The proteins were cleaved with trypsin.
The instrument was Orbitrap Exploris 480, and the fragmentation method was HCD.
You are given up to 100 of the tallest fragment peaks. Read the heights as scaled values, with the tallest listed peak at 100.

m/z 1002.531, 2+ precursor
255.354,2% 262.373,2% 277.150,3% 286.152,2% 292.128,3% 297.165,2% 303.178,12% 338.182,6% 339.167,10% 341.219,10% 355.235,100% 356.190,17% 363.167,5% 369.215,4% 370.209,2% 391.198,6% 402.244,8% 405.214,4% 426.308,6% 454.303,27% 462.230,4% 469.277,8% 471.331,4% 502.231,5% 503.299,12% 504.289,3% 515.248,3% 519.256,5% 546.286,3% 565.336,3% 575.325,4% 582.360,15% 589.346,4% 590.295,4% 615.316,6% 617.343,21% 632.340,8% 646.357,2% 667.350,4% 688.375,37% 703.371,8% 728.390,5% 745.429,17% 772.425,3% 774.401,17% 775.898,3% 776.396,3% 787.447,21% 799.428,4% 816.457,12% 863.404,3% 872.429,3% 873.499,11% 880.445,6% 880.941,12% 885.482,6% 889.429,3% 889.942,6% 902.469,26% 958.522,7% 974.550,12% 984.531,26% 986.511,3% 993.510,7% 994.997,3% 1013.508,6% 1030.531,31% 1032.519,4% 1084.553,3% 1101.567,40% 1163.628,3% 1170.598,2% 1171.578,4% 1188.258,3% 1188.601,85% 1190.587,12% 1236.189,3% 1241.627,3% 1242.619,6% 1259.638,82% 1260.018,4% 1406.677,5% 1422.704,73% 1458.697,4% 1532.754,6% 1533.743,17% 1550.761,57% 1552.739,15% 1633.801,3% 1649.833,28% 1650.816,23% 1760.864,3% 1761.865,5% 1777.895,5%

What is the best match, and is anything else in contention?
IIQVQYASAQDVANTVQR
Probability correct: 99%

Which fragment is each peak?
303.18 is y2; 402.24 is y3; 503.30 is y4; 617.34 is y5; 688.38 is y6; 787.45 is y7; 902.47 is y8; 1030.53 is y9; 1101.57 is y10; 1188.60 is y11; 1259.64 is y12; 1422.70 is y13; 1550.76 is y14; 1649.83 is y15; 1777.90 is y16; 355.24 is b3; 454.30 is b4; 582.36 is b5; 745.43 is b6; 816.46 is b7; 974.55 is b9; 286.15 is y2-NH3; 1013.51 is y9-NH3; 1084.55 is y10-NH3; 1170.60 is y11-H2O; 1171.58 is y11-NH3; 1241.63 is y12-H2O; 1242.62 is y12-NH3; 1532.75 is y14-H2O; 1533.74 is y14-NH3; 1760.86 is y16-NH3; 880.45 is y16-H2O 2+; 880.94 is y16-NH3 2+; 565.34 is b5-NH3; 728.39 is b6-NH3; 799.43 is b7-NH3; 885.48 is b8-H2O; 426.31 is a4; 993.51 is p-H2O 2+; 292.13 is internal-QY; 341.22 is internal-IQV; 363.17 is internal-QYA; 391.20 is internal-VQY; 469.28 is internal-IQVQ; 519.26 is internal-QVQY; 1761.87 is y16-NH3 M+1

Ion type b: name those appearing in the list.
b3, b4, b5, b6, b7 and b9.